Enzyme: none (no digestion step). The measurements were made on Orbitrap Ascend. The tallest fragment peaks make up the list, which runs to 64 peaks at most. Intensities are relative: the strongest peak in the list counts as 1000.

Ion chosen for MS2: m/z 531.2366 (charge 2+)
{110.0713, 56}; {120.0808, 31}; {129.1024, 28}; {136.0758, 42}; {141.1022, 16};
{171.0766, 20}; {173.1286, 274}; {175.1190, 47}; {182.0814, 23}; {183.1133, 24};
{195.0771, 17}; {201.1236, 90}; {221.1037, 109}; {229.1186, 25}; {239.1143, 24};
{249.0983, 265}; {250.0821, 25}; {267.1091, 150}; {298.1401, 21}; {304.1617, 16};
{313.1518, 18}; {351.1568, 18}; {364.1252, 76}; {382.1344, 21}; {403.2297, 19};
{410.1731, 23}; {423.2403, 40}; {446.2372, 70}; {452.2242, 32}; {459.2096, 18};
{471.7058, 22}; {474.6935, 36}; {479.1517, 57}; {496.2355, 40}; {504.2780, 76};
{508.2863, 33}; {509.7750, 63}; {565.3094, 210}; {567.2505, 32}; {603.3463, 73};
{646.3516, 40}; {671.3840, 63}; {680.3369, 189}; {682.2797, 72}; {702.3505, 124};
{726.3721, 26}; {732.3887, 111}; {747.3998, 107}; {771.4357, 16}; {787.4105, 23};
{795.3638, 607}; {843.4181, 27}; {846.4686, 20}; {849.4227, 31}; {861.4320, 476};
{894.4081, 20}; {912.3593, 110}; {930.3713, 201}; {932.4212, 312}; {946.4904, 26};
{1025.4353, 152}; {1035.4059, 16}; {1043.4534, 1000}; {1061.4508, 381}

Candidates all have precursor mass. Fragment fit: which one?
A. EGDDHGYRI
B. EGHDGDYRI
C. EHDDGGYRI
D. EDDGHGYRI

Final answer: C, EHDDGGYRI. Ion matches (b and y): 3 for A, 2 for B, 8 for C and 3 for D.

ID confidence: 0.99
Annotation:
ion	m/z
y7	795.3638
y8	932.4212
b2-H2O	249.0983
y5	565.3094
b8	930.3713
y6	680.3369
b2	267.1091
b8-H2O	912.3593
b3-H2O	364.1252
b4-H2O	479.1517
imm H	110.0713
imm Y	136.0758
y4	508.2863
a2	239.1143
b3	382.1344
Probable second peptide in the scan: TVEEVTVER (2+), giving y1 175.1190, b2 201.1236, y2 304.1617, y3 403.2297, b4 459.2096, y4 504.2780, y5 603.3463, y6 732.3887, y7 861.4320